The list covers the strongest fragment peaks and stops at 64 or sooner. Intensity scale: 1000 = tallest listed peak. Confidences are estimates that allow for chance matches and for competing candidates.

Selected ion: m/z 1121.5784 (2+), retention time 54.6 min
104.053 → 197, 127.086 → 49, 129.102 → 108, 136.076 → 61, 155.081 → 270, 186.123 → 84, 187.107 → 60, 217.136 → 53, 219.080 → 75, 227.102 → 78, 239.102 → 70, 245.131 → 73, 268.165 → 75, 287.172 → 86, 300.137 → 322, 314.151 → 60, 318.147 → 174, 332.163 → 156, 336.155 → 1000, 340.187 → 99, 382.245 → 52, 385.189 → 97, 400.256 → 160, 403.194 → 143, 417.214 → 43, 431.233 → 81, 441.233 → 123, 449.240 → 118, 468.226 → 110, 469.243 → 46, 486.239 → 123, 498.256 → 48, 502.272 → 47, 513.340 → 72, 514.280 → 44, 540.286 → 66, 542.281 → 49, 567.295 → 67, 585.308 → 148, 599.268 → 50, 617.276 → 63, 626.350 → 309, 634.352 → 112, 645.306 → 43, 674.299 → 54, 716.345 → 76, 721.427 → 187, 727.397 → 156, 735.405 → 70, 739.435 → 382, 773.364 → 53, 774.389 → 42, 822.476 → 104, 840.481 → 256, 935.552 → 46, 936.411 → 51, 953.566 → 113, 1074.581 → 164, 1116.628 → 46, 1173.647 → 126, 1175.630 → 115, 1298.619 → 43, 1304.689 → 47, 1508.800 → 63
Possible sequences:
1. VSMLATMGYITPEITGKLPGY, toss-up, 50%
2. VSMLATMGYITPELTGKLPGY, toss-up, 50%
Precursor neutral mass: 2241.142 Da
Identified fragments for the leading candidate:
104.053 → 197 M immonium, 127.086 → 49 ?, 129.102 → 108 ?, 136.076 → 61 Y immonium, 155.081 → 270 ?, 186.123 → 84 ?, 187.107 → 60 b2, 217.136 → 53 ?, 219.080 → 75 ?, 227.102 → 78 ?, 239.102 → 70 y2, 245.131 → 73 ?, 268.165 → 75 int. LPG, 287.172 → 86 int. TGK, 300.137 → 322 b3-H2O, 314.151 → 60 int. SML-H2O, 318.147 → 174 b3, 332.163 → 156 int. SML, 336.155 → 1000 y3, 340.187 → 99 int. PEI, 382.245 → 52 ?, 385.189 → 97 ?, 400.256 → 160 int. ITGK, 403.194 → 143 ?, 417.214 → 43 int. MLAT, 431.233 → 81 b4, 441.233 → 123 int. ITPE, 449.240 → 118 y4, 468.226 → 110 ?, 469.243 → 46 ?, 486.239 → 123 ?, 498.256 → 48 int. PEITG, 502.272 → 47 b5, 513.340 → 72 ?, 514.280 → 44 ?, 540.286 → 66 ?, 542.281 → 49 ?, 567.295 → 67 ?, 585.308 → 148 b6-H2O, 599.268 → 50 ?, 617.276 → 63 ?, 626.350 → 309 int. PEITGK, 634.352 → 112 y6, 645.306 → 43 ?, 674.299 → 54 ?, 716.345 → 76 b7-H2O, 721.427 → 187 ?, 727.397 → 156 ?, 735.405 → 70 y7, 739.435 → 382 ?, 773.364 → 53 b8-H2O, 774.389 → 42 ?, 822.476 → 104 ?, 840.481 → 256 ?, 935.552 → 46 ?, 936.411 → 51 ?, 953.566 → 113 ?, 1074.581 → 164 y10, 1116.628 → 46 ?, 1173.647 → 126 ?, 1175.630 → 115 y11, 1298.619 → 43 ?, 1304.689 → 47 ?, 1508.800 → 63 y14

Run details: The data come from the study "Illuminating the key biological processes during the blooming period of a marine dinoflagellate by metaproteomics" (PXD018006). The sample is from Prorocentrum donghaiense. Sample conditions: material: cells (field phytoplankton); setting: coastal sea, dinoflagellate bloom area; extract: tryptic peptides, high-pH reversed-phase fraction. The digest was prepared with trypsin. Recorded with HCD fragmentation (instrument: Q Exactive HF).